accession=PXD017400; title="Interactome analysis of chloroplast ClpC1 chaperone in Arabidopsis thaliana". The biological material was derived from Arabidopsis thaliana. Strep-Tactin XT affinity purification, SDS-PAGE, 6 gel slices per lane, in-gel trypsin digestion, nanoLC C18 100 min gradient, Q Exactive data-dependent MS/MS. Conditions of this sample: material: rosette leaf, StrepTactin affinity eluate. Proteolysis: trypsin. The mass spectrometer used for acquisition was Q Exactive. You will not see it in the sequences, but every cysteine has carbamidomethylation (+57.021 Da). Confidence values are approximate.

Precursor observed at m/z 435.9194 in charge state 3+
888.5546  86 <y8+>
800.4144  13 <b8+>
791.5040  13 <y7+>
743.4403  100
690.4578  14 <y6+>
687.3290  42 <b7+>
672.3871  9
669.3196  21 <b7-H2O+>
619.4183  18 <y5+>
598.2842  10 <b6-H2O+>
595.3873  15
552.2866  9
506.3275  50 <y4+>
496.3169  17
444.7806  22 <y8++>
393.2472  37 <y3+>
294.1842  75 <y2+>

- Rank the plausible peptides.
  * SDSKPTALLVFK: 99%